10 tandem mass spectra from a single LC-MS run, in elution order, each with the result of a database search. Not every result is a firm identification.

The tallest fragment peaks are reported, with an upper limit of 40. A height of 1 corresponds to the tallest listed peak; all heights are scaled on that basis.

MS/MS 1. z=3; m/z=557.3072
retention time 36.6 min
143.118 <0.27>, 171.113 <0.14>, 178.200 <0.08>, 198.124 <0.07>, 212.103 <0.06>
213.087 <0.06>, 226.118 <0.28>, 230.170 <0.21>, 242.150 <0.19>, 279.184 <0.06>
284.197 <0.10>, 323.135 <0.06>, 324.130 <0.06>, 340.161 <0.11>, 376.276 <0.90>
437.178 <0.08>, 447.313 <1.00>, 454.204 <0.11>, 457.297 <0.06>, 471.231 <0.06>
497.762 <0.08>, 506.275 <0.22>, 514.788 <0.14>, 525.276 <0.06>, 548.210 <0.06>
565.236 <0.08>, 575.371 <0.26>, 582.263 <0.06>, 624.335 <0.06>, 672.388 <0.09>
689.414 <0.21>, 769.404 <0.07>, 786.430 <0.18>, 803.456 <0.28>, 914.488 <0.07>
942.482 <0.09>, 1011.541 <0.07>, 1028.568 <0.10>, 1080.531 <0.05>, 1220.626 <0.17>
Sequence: GLLQTEPQNNQAK(tmt), 99%
Peak identities:
143.118 <0.27> a2, 171.113 <0.14> b2, 178.200 <0.08> n/a, 198.124 <0.07> int PQ-CO, 212.103 <0.06> n/a
213.087 <0.06> n/a, 226.118 <0.28> int PQ, 230.170 <0.21> tag ion, 242.150 <0.19> int LQ, 279.184 <0.06> n/a
284.197 <0.10> b3, 323.135 <0.06> n/a, 324.130 <0.06> n/a, 340.161 <0.11> int PQN, 376.276 <0.90> y1
437.178 <0.08> n/a, 447.313 <1.00> y2, 454.204 <0.11> int PQNN, 457.297 <0.06> n/a, 471.231 <0.06> n/a
497.762 <0.08> n/a, 506.275 <0.22> y7-NH3 2+, 514.788 <0.14> y7 2+, 525.276 <0.06> n/a, 548.210 <0.06> n/a
565.236 <0.08> n/a, 575.371 <0.26> y3, 582.263 <0.06> int PQNNQ, 624.335 <0.06> b6-H2O, 672.388 <0.09> y4-NH3
689.414 <0.21> y4, 769.404 <0.07> n/a, 786.430 <0.18> y5-NH3, 803.456 <0.28> y5, 914.488 <0.07> y6-NH3
942.482 <0.09> n/a, 1011.541 <0.07> y7-NH3, 1028.568 <0.10> y7, 1080.531 <0.05> n/a, 1220.626 <0.17> n/a

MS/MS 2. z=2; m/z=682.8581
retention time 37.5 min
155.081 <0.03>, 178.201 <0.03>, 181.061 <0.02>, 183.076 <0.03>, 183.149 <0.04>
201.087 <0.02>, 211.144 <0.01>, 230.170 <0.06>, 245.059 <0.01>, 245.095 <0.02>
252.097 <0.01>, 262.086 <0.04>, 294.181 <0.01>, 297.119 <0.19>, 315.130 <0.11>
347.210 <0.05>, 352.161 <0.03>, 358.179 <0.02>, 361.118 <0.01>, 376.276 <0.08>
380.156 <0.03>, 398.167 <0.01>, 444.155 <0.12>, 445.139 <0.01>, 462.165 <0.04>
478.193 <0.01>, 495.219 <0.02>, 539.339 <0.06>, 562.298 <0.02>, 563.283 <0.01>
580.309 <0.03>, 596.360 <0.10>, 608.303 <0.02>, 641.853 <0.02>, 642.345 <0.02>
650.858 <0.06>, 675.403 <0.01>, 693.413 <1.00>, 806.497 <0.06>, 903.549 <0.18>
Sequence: EANM(ox)PLPGYK(tmt), 99%
Peak identities:
155.081 <0.03> int PG, 178.201 <0.03> n/a, 181.061 <0.02> n/a, 183.076 <0.03> b2-H2O, 183.149 <0.04> int PL-CO
201.087 <0.02> b2, 211.144 <0.01> int PL, 230.170 <0.06> tag ion, 245.059 <0.01> n/a, 245.095 <0.02> int M(ox)P
252.097 <0.01> n/a, 262.086 <0.04> int NM(ox), 294.181 <0.01> n/a, 297.119 <0.19> b3-H2O, 315.130 <0.11> b3
347.210 <0.05> n/a, 352.161 <0.03> n/a, 358.179 <0.02> int M(ox)PL, 361.118 <0.01> n/a, 376.276 <0.08> y1
380.156 <0.03> n/a, 398.167 <0.01> b4-CH4SO, 444.155 <0.12> b4-H2O, 445.139 <0.01> b4-NH3, 462.165 <0.04> b4
478.193 <0.01> n/a, 495.219 <0.02> b5-CH4SO, 539.339 <0.06> y2, 562.298 <0.02> n/a, 563.283 <0.01> n/a
580.309 <0.03> n/a, 596.360 <0.10> y3, 608.303 <0.02> b6-CH4SO, 641.853 <0.02> n/a, 642.345 <0.02> n/a
650.858 <0.06> precursor-CH4SO 2+, 675.403 <0.01> y4-H2O, 693.413 <1.00> y4, 806.497 <0.06> y5, 903.549 <0.18> y6

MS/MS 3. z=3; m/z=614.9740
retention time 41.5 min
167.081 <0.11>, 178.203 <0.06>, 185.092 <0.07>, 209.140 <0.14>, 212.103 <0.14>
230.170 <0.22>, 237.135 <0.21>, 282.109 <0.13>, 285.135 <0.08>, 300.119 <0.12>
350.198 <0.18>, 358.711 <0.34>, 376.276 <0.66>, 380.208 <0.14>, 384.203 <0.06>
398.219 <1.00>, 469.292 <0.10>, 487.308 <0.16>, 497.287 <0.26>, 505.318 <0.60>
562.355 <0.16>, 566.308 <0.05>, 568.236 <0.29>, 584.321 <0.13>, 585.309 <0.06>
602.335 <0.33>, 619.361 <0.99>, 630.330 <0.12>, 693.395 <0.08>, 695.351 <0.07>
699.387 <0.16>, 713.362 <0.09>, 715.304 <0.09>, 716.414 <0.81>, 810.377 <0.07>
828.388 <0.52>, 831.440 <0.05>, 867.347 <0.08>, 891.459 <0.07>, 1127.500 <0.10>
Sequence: LFHVSEDPSDPNEK(tmt), 99%
Peak identities:
167.081 <0.11> int PS-H2O, 178.203 <0.06> n/a, 185.092 <0.07> int PS, 209.140 <0.14> int HV-CO, 212.103 <0.14> int PN
230.170 <0.22> tag ion, 237.135 <0.21> int HV, 282.109 <0.13> int DPS-H2O, 285.135 <0.08> int FH, 300.119 <0.12> int DPS
350.198 <0.18> y4-NH3 2+, 358.711 <0.34> y4 2+, 376.276 <0.66> y1, 380.208 <0.14> b3-H2O, 384.203 <0.06> int FHV
398.219 <1.00> b3, 469.292 <0.10> a4, 487.308 <0.16> y2-H2O, 497.287 <0.26> b4, 505.318 <0.60> y2
562.355 <0.16> n/a, 566.308 <0.05> b5-H2O, 568.236 <0.29> n/a, 584.321 <0.13> b5, 585.309 <0.06> n/a
602.335 <0.33> y3-NH3, 619.361 <0.99> y3, 630.330 <0.12> n/a, 693.395 <0.08> n/a, 695.351 <0.07> b6-H2O
699.387 <0.16> y4-NH3, 713.362 <0.09> b6, 715.304 <0.09> n/a, 716.414 <0.81> y4, 810.377 <0.07> b7-H2O
828.388 <0.52> b7, 831.440 <0.05> y5, 867.347 <0.08> n/a, 891.459 <0.07> n/a, 1127.500 <0.10> b10

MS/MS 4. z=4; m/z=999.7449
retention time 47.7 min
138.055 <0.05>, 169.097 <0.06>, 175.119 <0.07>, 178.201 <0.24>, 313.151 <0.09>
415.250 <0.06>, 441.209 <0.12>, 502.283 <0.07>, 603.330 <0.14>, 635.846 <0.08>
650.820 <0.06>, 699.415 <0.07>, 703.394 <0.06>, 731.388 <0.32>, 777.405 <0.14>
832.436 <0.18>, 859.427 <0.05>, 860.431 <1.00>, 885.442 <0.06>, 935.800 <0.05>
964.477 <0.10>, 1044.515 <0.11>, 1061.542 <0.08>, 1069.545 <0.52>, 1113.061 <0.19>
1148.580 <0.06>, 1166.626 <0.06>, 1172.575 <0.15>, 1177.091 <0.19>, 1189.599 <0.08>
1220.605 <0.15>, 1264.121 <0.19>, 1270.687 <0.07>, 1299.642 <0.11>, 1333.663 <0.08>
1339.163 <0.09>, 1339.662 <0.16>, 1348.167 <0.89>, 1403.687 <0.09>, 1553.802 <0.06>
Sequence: (tmt)-ANSTQEPSQQPASSGASPLSASEGPESPGSSRPSVAGLR picked at isotope +1, 99%
Peak identities:
138.055 <0.05> n/a, 169.097 <0.06> int PA, 175.119 <0.07> y1, 178.201 <0.24> n/a, 313.151 <0.09> int PSQ
415.250 <0.06> b2, 441.209 <0.12> int PSQQ, 502.283 <0.07> b3, 603.330 <0.14> b4, 635.846 <0.08> y13 2+
650.820 <0.06> n/a, 699.415 <0.07> y7, 703.394 <0.06> a5, 731.388 <0.32> b5, 777.405 <0.14> y16 2+
832.436 <0.18> a6, 859.427 <0.05> n/a, 860.431 <1.00> b6, 885.442 <0.06> y18 2+, 935.800 <0.05> n/a
964.477 <0.10> y20 2+, 1044.515 <0.11> b8, 1061.542 <0.08> n/a, 1069.545 <0.52> y22 2+, 1113.061 <0.19> y23 2+
1148.580 <0.06> y24 2+, 1166.626 <0.06> y12-NH3, 1172.575 <0.15> b9, 1177.091 <0.19> y25 2+, 1189.599 <0.08> n/a
1220.605 <0.15> y26 2+, 1264.121 <0.19> y27 2+, 1270.687 <0.07> y13, 1299.642 <0.11> y28 2+, 1333.663 <0.08> n/a
1339.163 <0.09> y29-H2O 2+, 1339.662 <0.16> y29-NH3 2+, 1348.167 <0.89> y29 2+, 1403.687 <0.09> y30-NH3 2+, 1553.802 <0.06> y16

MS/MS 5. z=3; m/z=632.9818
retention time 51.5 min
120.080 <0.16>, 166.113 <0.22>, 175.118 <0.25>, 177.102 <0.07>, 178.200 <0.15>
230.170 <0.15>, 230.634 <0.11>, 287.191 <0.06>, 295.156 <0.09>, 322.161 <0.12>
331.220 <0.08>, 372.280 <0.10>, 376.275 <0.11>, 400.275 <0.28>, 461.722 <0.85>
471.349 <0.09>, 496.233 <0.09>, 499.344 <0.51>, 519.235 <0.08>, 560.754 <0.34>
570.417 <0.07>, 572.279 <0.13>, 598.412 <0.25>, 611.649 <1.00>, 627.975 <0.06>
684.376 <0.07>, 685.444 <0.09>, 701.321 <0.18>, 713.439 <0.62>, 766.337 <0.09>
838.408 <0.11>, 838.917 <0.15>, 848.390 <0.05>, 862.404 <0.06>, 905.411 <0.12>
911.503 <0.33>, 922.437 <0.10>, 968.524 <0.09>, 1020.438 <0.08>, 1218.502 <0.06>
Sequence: (tmt)-GLVVDM(ox)N(deam)GFEEERR, 99%
Peak identities:
120.080 <0.16> Imm-F, 166.113 <0.22> y2 2+, 175.118 <0.25> y1, 177.102 <0.07> n/a, 178.200 <0.15> n/a
230.170 <0.15> tag ion, 230.634 <0.11> y3 2+, 287.191 <0.06> b1, 295.156 <0.09> y4 2+, 322.161 <0.12> n/a
331.220 <0.08> y2, 372.280 <0.10> a2, 376.275 <0.11> n/a, 400.275 <0.28> b2, 461.722 <0.85> y7 2+
471.349 <0.09> a3, 496.233 <0.09> n/a, 499.344 <0.51> b3, 519.235 <0.08> y8 2+, 560.754 <0.34> n/a
570.417 <0.07> a4, 572.279 <0.13> y4-NH3, 598.412 <0.25> b4, 611.649 <1.00> precursor-CH4SO 3+, 627.975 <0.06> n/a
684.376 <0.07> n/a, 685.444 <0.09> a5, 701.321 <0.18> y5-NH3, 713.439 <0.62> b5, 766.337 <0.09> n/a
838.408 <0.11> n/a, 838.917 <0.15> n/a, 848.390 <0.05> y6-NH3, 862.404 <0.06> n/a, 905.411 <0.12> y7-NH3
911.503 <0.33> b7-CH4SO, 922.437 <0.10> y7, 968.524 <0.09> b8-CH4SO, 1020.438 <0.08> y8-NH3, 1218.502 <0.06> n/a

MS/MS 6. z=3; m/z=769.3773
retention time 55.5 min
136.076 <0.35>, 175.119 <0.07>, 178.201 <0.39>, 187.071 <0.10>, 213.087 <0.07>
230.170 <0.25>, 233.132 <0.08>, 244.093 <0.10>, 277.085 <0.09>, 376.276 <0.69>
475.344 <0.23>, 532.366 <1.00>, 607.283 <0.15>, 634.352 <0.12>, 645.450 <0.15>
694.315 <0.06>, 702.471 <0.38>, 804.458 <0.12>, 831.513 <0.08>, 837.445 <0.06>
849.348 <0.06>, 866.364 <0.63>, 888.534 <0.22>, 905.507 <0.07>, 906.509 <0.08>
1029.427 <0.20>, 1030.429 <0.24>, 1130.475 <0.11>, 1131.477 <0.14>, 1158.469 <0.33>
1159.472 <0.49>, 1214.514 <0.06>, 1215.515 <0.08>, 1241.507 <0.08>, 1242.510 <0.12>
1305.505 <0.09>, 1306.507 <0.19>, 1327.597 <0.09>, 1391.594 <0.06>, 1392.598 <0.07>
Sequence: RTGYESGDYEM(ox)LGEGLGVK(tmt), 99%
Peak identities:
136.076 <0.35> Imm-Y, 175.119 <0.07> n/a, 178.201 <0.39> n/a, 187.071 <0.10> int GE, 213.087 <0.07> n/a
230.170 <0.25> tag ion, 233.132 <0.08> n/a, 244.093 <0.10> int GEG, 277.085 <0.09> int EM(ox), 376.276 <0.69> y1
475.344 <0.23> y2, 532.366 <1.00> y3, 607.283 <0.15> b5, 634.352 <0.12> n/a, 645.450 <0.15> y4
694.315 <0.06> b6, 702.471 <0.38> y5, 804.458 <0.12> n/a, 831.513 <0.08> y6, 837.445 <0.06> n/a
849.348 <0.06> n/a, 866.364 <0.63> b8, 888.534 <0.22> y7, 905.507 <0.07> n/a, 906.509 <0.08> n/a
1029.427 <0.20> b9, 1030.429 <0.24> b9 isotope, 1130.475 <0.11> a10, 1131.477 <0.14> a10 isotope, 1158.469 <0.33> b10
1159.472 <0.49> n/a, 1214.514 <0.06> n/a, 1215.515 <0.08> n/a, 1241.507 <0.08> b11-CH4SO, 1242.510 <0.12> b11-CH4SO isotope
1305.505 <0.09> b11, 1306.507 <0.19> n/a, 1327.597 <0.09> n/a, 1391.594 <0.06> n/a, 1392.598 <0.07> n/a

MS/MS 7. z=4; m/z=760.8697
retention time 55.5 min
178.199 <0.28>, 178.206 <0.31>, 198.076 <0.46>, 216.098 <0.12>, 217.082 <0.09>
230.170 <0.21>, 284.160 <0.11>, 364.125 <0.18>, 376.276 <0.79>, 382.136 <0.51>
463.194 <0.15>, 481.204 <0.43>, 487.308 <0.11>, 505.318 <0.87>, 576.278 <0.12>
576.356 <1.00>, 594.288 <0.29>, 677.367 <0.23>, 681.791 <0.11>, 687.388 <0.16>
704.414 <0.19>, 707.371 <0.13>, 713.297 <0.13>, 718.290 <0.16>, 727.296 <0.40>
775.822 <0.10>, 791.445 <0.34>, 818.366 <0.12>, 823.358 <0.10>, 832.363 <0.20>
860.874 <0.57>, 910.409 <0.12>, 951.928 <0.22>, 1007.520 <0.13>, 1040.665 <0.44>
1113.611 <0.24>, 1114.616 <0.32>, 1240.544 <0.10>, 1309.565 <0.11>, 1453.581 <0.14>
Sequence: EDHVIISDSHC(cam)C(cam)PLGVTLSESQAEK(tmt), 99%
Peak identities:
178.199 <0.28> n/a, 178.206 <0.31> n/a, 198.076 <0.46> n/a, 216.098 <0.12> int SQ, 217.082 <0.09> a2
230.170 <0.21> tag ion, 284.160 <0.11> n/a, 364.125 <0.18> b3-H2O, 376.276 <0.79> y1, 382.136 <0.51> b3
463.194 <0.15> b4-H2O, 481.204 <0.43> b4, 487.308 <0.11> y2-H2O, 505.318 <0.87> y2, 576.278 <0.12> b5-H2O
576.356 <1.00> y3, 594.288 <0.29> b5, 677.367 <0.23> n/a, 681.791 <0.11> n/a, 687.388 <0.16> y4-NH3
704.414 <0.19> y4, 707.371 <0.13> b6, 713.297 <0.13> n/a, 718.290 <0.16> b12-H2O 2+, 727.296 <0.40> b12 2+
775.822 <0.10> b13 2+, 791.445 <0.34> y5, 818.366 <0.12> n/a, 823.358 <0.10> b14-H2O 2+, 832.363 <0.20> b14 2+
860.874 <0.57> b15 2+, 910.409 <0.12> b16 2+, 951.928 <0.22> b17-H2O 2+, 1007.520 <0.13> y7, 1040.665 <0.44> n/a
1113.611 <0.24> n/a, 1114.616 <0.32> n/a, 1240.544 <0.10> n/a, 1309.565 <0.11> n/a, 1453.581 <0.14> b12

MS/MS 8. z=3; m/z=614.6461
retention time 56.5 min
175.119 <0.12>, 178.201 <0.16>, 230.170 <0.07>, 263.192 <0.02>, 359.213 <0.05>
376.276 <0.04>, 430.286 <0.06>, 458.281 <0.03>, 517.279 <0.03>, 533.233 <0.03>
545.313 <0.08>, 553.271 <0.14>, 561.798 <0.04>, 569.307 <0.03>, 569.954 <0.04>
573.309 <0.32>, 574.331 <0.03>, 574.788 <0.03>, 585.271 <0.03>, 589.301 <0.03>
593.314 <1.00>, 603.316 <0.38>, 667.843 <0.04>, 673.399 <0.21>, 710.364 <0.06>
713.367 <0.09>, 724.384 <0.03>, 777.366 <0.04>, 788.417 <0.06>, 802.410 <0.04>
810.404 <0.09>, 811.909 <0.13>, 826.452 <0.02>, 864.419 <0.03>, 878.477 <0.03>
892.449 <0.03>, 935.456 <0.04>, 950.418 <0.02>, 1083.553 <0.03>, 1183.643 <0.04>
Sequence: (tmt)-EVDM(ox)GLAADVGTLQR with a sodium ion in place of a proton (+21.982 Da) (unlocalised), 90%
Peak identities:
175.119 <0.12> y1, 178.201 <0.16> n/a, 230.170 <0.07> tag ion, 263.192 <0.02> n/a, 359.213 <0.05> b1
376.276 <0.04> n/a, 430.286 <0.06> a2, 458.281 <0.03> b2, 517.279 <0.03> n/a, 533.233 <0.03> n/a
545.313 <0.08> a3, 553.271 <0.14> n/a, 561.798 <0.04> y11 2+, 569.307 <0.03> n/a, 569.954 <0.04> n/a
573.309 <0.32> b3, 574.331 <0.03> y5, 574.788 <0.03> n/a, 585.271 <0.03> n/a, 589.301 <0.03> n/a
593.314 <1.00> precursor-CH4SO 3+, 603.316 <0.38> n/a, 667.843 <0.04> n/a, 673.399 <0.21> y6, 710.364 <0.06> n/a
713.367 <0.09> b5-CH4SO, 724.384 <0.03> n/a, 777.366 <0.04> b5, 788.417 <0.06> n/a, 802.410 <0.04> n/a
810.404 <0.09> y7, 811.909 <0.13> n/a, 826.452 <0.02> b6-CH4SO, 864.419 <0.03> y8-NH3, 878.477 <0.03> n/a
892.449 <0.03> n/a, 935.456 <0.04> y9-NH3, 950.418 <0.02> n/a, 1083.553 <0.03> n/a, 1183.643 <0.04> n/a

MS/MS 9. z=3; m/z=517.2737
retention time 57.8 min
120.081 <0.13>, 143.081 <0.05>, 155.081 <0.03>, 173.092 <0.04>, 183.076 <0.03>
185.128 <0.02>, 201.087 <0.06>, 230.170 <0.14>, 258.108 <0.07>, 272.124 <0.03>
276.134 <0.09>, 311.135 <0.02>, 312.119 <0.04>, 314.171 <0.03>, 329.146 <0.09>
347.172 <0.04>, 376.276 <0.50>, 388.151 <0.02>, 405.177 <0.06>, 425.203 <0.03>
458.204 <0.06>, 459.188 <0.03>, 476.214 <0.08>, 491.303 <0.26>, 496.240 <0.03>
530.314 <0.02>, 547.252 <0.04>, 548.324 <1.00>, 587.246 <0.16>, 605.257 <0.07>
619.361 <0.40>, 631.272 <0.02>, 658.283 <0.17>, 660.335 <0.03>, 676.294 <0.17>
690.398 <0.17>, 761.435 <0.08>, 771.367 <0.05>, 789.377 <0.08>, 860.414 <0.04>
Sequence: EAFQEALAAAGDK(tmt), 65%; EAQFEALAAAGDK(tmt), 30%
These differ by one swap of neighbours.
Peak identities, taking the likeliest candidate:
120.081 <0.13> Imm-F, 143.081 <0.05> int AA, 155.081 <0.03> n/a, 173.092 <0.04> a2, 183.076 <0.03> b2-H2O
185.128 <0.02> int AL, 201.087 <0.06> b2, 230.170 <0.14> tag ion, 258.108 <0.07> int QE, 272.124 <0.03> n/a
276.134 <0.09> int FQ, 311.135 <0.02> int QEA-H2O, 312.119 <0.04> n/a, 314.171 <0.03> int EAL, 329.146 <0.09> int QEA
347.172 <0.04> int AFQ, 376.276 <0.50> y1, 388.151 <0.02> n/a, 405.177 <0.06> int FQE, 425.203 <0.03> n/a
458.204 <0.06> b4-H2O, 459.188 <0.03> b4-NH3, 476.214 <0.08> b4, 491.303 <0.26> y2, 496.240 <0.03> n/a
530.314 <0.02> y3-H2O, 547.252 <0.04> n/a, 548.324 <1.00> y3, 587.246 <0.16> b5-H2O, 605.257 <0.07> b5
619.361 <0.40> y4, 631.272 <0.02> n/a, 658.283 <0.17> b6-H2O, 660.335 <0.03> n/a, 676.294 <0.17> b6
690.398 <0.17> y5, 761.435 <0.08> y6, 771.367 <0.05> b7-H2O, 789.377 <0.08> b7, 860.414 <0.04> b8

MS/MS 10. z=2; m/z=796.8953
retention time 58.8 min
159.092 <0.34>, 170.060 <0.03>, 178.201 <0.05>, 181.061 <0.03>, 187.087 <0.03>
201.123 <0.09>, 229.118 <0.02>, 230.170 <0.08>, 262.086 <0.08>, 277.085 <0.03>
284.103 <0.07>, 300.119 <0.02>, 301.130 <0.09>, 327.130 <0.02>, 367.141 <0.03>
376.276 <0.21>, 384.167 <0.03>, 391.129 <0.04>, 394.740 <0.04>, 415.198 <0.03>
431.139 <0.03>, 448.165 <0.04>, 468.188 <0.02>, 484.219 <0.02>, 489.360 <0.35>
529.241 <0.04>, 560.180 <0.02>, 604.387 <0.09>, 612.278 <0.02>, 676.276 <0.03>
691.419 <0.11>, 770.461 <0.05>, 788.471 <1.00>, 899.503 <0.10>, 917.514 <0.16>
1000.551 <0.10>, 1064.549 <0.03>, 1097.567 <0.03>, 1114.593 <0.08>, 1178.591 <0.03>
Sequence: DIWNM(ox)EPSDLK(tmt), 99%
Peak identities:
159.092 <0.34> Imm-W, 170.060 <0.03> n/a, 178.201 <0.05> n/a, 181.061 <0.03> n/a, 187.087 <0.03> n/a
201.123 <0.09> a2, 229.118 <0.02> b2, 230.170 <0.08> tag ion, 262.086 <0.08> int NM(ox), 277.085 <0.03> int M(ox)E
284.103 <0.07> n/a, 300.119 <0.02> int PSD, 301.130 <0.09> int WN, 327.130 <0.02> n/a, 367.141 <0.03> n/a
376.276 <0.21> y1, 384.167 <0.03> n/a, 391.129 <0.04> int NM(ox)E, 394.740 <0.04> y5 2+, 415.198 <0.03> b3
431.139 <0.03> n/a, 448.165 <0.04> int WNM(ox), 468.188 <0.02> n/a, 484.219 <0.02> n/a, 489.360 <0.35> y2
529.241 <0.04> b4, 560.180 <0.02> n/a, 604.387 <0.09> y3, 612.278 <0.02> b5-CH4SO, 676.276 <0.03> b5
691.419 <0.11> y4, 770.461 <0.05> y5-H2O, 788.471 <1.00> y5, 899.503 <0.10> y6-H2O, 917.514 <0.16> y6
1000.551 <0.10> y7-CH4SO, 1064.549 <0.03> y7, 1097.567 <0.03> n/a, 1114.593 <0.08> y8-CH4SO, 1178.591 <0.03> y8

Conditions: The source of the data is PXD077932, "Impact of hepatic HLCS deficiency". The sample material stems from Mus musculus. Sample conditions: run type: fraction series; material: liver; genotype: Hlcs floxed; time: 24 h fasted; tmt mix: eGFP-injected control and iCre-injected Hlcs liver knockout; fraction: 23. Digestion: trypsin. The mass spectrometer used was Orbitrap Fusion Lumos, with HCD as the fragmentation method.